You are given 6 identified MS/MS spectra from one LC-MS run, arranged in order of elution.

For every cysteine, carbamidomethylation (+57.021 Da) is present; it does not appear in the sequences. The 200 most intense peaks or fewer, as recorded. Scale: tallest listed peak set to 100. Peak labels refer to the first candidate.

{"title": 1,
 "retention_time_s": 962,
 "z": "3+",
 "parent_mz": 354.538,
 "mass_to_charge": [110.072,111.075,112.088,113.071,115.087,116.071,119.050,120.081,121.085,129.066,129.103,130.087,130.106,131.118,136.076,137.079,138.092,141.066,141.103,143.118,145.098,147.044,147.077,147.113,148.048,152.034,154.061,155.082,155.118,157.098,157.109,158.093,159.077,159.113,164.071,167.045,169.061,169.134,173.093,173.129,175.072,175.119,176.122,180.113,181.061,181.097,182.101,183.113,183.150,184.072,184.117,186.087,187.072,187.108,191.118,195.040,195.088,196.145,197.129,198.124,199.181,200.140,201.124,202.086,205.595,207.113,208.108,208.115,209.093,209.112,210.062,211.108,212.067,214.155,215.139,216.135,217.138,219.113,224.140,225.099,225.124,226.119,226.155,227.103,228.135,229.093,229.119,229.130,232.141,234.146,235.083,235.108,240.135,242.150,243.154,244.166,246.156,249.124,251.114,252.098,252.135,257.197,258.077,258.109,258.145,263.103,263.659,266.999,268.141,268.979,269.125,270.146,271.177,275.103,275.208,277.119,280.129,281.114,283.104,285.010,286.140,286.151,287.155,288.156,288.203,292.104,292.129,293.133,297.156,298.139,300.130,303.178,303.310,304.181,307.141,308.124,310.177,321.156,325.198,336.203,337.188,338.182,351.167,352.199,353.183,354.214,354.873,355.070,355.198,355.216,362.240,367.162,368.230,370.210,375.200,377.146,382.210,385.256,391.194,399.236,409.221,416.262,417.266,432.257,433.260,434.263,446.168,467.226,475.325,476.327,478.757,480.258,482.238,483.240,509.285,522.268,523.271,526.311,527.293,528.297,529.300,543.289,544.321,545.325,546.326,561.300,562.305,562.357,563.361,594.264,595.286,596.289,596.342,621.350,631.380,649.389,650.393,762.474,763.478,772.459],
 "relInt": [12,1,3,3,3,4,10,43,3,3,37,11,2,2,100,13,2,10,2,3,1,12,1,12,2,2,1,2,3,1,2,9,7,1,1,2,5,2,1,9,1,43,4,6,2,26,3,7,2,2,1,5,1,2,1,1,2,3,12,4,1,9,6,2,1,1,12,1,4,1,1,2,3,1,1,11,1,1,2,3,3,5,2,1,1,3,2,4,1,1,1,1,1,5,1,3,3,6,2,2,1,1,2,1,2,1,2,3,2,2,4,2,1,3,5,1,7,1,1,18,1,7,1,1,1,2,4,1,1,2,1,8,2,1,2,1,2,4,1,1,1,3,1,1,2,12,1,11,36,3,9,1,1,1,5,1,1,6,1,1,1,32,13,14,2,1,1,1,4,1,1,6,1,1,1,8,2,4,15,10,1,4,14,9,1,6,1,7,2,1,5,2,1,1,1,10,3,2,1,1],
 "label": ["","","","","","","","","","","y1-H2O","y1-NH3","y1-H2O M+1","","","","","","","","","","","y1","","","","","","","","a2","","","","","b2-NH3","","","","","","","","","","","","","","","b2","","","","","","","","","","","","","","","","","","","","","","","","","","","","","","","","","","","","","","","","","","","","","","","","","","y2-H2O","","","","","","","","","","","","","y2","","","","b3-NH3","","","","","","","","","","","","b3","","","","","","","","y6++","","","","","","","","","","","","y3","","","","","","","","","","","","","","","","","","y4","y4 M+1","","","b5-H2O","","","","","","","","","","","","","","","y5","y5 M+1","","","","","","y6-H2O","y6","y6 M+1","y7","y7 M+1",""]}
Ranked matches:
* ANNLSSLSKK (0.90)
Molecular formula: C44H80N14O16 | Explained intensity: 13% | Protein: Vesicle-trafficking protein SEC22b (Sec22b, O08547) | Precursor neutral mass: 1060.592 Da | Order not fixed by the main ion series: A1-N2

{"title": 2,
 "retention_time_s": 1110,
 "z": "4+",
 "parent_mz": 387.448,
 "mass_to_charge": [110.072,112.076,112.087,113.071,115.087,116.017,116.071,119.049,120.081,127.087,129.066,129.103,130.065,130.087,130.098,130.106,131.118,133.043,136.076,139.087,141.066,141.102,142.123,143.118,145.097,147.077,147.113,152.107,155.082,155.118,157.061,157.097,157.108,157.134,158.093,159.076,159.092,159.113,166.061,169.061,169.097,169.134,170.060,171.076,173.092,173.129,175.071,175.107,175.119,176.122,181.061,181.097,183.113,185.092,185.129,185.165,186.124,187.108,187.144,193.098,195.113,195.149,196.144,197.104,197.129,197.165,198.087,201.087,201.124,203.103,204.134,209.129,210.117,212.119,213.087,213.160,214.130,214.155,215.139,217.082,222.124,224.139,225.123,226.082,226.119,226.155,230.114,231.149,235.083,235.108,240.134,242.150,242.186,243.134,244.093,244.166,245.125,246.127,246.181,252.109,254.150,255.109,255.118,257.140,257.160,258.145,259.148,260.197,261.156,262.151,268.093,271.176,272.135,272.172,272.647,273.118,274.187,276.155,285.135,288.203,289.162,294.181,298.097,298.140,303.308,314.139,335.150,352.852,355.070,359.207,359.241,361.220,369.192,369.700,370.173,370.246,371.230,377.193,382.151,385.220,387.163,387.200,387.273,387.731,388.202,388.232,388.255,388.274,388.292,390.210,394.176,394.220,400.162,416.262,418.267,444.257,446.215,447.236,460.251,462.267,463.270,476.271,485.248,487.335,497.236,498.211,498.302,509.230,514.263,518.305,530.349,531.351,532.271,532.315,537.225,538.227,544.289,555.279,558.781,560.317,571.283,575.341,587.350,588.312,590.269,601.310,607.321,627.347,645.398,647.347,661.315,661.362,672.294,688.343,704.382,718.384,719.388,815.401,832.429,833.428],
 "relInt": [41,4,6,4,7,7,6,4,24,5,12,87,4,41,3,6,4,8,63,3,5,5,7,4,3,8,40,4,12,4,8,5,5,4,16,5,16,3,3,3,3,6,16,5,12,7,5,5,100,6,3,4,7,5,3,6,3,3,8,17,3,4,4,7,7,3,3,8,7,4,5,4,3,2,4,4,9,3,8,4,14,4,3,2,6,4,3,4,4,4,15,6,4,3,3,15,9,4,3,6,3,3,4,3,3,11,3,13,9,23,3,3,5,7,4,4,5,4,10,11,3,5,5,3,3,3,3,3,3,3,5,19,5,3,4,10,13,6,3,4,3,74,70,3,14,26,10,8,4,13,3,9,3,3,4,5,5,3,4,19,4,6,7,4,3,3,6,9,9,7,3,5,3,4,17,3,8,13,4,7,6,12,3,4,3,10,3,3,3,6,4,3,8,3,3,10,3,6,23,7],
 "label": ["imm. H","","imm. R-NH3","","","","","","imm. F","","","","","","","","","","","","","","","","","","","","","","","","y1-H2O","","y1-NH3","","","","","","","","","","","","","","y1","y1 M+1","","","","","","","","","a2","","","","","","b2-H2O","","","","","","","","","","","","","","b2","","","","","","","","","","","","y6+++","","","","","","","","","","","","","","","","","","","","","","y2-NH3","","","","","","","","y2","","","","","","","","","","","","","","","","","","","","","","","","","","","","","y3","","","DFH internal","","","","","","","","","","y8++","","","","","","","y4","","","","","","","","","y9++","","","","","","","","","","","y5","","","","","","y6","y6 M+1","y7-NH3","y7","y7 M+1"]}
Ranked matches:
* LTTDFHNAEKTNR (0.99)
Molecular formula: C65H103N21O23 | Explained intensity: 20% | Protein: Transferrin receptor protein 1 (Tfrc, Q62351) | Precursor neutral mass: 1545.763 Da | Order not fixed by the main ion series: L1-T2, T3-D4

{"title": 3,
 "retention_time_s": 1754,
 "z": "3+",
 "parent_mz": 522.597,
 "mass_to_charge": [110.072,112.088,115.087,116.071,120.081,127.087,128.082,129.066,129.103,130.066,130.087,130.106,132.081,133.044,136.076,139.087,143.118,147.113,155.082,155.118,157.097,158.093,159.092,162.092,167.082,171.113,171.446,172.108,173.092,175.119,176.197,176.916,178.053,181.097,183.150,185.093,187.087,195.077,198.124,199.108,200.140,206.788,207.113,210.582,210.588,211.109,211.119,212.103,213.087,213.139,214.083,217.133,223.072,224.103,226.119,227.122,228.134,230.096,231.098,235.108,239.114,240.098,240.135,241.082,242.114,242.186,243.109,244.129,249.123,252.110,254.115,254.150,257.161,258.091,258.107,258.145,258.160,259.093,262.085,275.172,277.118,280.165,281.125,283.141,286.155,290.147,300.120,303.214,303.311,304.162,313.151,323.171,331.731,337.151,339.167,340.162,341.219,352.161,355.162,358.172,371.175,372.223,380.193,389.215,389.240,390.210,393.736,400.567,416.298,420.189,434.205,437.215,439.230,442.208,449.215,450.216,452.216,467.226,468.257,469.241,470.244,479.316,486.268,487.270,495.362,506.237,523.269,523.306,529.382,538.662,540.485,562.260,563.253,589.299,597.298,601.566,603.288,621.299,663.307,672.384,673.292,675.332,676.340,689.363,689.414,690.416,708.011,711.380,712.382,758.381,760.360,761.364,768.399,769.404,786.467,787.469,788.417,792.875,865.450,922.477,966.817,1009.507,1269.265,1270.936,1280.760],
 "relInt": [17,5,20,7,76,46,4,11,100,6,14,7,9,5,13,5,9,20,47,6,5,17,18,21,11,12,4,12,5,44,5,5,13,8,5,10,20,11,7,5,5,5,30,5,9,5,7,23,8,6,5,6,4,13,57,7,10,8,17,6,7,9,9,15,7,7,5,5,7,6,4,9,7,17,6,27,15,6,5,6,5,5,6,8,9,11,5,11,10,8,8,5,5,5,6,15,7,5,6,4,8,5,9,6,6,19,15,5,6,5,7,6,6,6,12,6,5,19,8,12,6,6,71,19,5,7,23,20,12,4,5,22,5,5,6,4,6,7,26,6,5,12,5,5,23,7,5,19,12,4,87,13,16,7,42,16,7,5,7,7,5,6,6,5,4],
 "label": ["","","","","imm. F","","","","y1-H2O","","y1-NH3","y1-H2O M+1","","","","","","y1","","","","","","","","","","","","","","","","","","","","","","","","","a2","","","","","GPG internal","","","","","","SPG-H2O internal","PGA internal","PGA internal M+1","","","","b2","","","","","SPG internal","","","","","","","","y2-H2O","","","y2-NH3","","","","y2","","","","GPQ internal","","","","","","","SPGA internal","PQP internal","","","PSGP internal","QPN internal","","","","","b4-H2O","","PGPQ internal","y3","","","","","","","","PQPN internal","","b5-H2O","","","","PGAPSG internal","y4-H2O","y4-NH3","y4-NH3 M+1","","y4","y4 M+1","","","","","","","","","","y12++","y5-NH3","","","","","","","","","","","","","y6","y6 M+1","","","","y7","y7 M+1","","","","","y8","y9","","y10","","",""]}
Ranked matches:
* FSPGAPSGPGPQPNQK (0.99)
Molecular formula: C69H104N20O22 | Explained intensity: 35% | Protein: Zyxin (Zyx, Q62523) | Precursor neutral mass: 1564.769 Da | Order not fixed by the main ion series: F1-S2, P3-G4, A5-P6, P11-Q12

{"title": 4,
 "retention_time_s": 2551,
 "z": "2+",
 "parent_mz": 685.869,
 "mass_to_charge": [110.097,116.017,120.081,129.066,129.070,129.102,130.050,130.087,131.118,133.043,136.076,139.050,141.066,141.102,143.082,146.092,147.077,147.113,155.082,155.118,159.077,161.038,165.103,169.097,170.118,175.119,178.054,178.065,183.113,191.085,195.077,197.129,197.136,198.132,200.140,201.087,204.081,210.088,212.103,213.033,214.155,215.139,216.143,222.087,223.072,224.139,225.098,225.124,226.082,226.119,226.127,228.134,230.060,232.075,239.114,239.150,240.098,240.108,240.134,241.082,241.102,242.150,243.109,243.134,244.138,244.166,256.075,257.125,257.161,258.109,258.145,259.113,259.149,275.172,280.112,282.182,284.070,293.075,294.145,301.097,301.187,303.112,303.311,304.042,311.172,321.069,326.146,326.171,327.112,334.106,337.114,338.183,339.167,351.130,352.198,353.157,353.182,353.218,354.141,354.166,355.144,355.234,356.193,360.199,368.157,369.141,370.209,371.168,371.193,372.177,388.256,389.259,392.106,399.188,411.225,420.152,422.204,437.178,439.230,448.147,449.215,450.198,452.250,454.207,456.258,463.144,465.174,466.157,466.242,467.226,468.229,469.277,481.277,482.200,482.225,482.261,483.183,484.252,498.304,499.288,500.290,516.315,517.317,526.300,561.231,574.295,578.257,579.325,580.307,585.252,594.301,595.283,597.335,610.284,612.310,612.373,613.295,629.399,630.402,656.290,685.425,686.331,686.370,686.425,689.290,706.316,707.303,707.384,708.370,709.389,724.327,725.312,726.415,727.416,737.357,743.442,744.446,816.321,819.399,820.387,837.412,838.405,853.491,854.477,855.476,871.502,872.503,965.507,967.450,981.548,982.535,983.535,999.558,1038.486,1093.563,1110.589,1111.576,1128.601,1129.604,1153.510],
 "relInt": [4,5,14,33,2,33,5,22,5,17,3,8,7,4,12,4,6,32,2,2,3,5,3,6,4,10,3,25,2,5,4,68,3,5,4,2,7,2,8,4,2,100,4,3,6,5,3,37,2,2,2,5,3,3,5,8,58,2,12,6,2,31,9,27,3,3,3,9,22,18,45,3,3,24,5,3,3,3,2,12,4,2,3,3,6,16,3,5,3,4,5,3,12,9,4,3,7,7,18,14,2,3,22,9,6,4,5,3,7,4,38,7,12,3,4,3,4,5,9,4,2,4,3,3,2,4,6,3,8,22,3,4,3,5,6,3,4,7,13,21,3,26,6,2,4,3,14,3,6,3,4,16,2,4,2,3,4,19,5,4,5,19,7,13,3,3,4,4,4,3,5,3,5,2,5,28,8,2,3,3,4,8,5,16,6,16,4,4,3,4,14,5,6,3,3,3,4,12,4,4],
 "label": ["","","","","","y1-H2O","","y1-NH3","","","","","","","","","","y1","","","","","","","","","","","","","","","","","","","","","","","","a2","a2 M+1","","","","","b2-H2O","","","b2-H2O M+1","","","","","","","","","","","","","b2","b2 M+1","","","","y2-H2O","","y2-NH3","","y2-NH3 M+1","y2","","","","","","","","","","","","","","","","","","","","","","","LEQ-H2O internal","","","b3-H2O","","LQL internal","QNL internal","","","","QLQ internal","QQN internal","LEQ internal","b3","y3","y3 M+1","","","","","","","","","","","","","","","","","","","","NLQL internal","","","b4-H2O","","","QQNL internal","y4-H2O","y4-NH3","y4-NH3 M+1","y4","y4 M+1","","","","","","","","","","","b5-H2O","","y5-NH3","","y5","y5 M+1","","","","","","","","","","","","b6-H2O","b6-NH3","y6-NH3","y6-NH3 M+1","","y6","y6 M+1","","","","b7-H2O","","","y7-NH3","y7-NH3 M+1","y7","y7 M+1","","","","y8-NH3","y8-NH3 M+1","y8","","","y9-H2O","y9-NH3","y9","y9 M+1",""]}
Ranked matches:
* ELEQQNLQLQK (0.99)
Molecular formula: C58H99N17O21 | Explained intensity: 43% | Protein: Cingulin (Cgn, P59242) | Precursor neutral mass: 1369.723 Da | Order not fixed by the main ion series: E1-L2

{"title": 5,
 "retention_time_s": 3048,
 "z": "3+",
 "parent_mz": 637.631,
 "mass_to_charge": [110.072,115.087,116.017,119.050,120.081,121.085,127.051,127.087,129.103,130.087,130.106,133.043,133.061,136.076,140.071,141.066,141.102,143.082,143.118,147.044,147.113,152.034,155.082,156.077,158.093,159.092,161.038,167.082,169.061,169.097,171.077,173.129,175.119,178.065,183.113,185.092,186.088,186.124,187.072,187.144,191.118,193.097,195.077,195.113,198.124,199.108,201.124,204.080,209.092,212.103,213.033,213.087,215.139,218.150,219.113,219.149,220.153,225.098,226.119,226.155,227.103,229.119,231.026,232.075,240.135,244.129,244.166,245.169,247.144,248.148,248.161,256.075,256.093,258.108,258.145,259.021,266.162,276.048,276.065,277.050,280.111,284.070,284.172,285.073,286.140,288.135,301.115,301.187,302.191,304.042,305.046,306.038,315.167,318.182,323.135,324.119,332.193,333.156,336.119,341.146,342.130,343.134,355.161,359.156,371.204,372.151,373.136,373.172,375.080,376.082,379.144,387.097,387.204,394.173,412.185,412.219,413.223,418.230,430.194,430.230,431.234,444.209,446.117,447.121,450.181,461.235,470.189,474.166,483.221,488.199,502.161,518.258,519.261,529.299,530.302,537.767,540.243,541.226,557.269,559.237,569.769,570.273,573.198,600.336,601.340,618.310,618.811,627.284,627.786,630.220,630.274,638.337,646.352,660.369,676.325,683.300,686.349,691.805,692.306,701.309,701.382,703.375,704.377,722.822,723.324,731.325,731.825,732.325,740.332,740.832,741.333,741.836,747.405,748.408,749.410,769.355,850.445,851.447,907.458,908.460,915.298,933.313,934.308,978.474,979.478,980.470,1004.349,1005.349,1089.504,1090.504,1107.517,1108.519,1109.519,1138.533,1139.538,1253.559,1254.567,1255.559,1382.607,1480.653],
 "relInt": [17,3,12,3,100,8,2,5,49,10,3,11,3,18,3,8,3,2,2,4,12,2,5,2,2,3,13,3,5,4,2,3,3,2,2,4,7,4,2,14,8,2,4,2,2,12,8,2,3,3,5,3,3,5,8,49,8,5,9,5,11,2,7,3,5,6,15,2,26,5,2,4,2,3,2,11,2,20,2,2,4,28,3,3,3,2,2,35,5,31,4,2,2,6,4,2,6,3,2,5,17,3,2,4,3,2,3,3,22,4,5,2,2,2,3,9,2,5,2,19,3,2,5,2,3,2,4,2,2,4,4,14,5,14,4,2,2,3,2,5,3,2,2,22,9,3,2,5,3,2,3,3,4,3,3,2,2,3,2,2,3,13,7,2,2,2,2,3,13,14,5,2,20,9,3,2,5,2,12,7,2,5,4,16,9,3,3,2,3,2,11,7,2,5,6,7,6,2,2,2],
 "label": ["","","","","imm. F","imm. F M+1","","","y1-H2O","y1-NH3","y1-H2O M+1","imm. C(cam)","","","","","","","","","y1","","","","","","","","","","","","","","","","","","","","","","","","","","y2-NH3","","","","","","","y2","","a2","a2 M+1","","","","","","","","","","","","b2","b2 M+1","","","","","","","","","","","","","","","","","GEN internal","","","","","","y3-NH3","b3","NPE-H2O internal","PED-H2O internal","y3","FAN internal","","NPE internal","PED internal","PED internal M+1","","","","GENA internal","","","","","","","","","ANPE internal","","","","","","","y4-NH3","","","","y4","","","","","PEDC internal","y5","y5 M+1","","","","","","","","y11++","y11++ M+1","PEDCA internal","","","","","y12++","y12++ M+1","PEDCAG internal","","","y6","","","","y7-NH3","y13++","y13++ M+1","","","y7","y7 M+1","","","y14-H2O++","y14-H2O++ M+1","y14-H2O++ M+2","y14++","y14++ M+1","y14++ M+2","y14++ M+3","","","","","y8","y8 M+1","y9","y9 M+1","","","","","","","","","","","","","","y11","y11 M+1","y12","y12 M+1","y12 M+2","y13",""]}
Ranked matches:
* VFANPEDCAGFGKGENAK (0.99)
Molecular formula: C82H123N23O28S | Explained intensity: 40% | Protein: Microsomal glutathione S-transferase 1 (Mgst1, Q91VS7) | Precursor neutral mass: 1909.871 Da | Order not fixed by the main ion series: V1-F2, C8-A9

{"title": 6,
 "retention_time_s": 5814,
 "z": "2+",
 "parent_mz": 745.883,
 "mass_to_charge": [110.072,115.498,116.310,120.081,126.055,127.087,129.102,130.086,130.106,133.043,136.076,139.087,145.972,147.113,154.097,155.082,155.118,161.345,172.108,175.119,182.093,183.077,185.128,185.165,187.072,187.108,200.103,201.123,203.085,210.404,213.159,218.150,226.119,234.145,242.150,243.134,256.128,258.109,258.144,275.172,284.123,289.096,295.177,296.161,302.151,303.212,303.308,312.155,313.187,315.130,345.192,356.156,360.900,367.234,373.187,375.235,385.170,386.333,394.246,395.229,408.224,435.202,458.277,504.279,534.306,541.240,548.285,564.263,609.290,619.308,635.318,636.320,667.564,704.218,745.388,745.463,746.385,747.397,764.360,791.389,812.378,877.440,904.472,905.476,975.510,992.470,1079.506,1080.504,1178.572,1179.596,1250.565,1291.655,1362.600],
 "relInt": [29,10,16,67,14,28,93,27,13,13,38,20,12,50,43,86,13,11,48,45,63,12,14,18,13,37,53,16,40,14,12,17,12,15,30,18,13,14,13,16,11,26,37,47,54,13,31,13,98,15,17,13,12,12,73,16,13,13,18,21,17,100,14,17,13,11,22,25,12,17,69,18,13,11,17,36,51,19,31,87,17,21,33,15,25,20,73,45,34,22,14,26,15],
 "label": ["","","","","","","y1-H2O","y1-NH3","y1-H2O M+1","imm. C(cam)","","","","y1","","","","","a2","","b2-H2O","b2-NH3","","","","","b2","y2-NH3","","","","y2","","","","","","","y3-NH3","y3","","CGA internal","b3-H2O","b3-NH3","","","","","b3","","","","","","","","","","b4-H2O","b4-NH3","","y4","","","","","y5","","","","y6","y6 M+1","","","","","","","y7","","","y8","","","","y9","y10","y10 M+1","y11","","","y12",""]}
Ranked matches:
* QALVSDLESICGAK (0.99)
Molecular formula: C62H107N17O23S | Explained intensity: 43% | Protein: Tripartite motif-containing protein 3 (Trim3, Q9R1R2) | Precursor neutral mass: 1489.751 Da | Order not fixed by the main ion series: Q1-A2

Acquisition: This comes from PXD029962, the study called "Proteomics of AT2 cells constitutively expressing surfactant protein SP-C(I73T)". Source organism: Mus musculus. Sample conditions: strain: C57BL/6J; material: isolated lung alveolar type 2 cells; genotype: Sftpc I73T knock-in with Emc3 deletion in AT2 cells (I73T/CreERT;Emc3 flox/flox). Proteolytic enzyme: trypsin. Instrument: Q Exactive HF; fragmentation: HCD.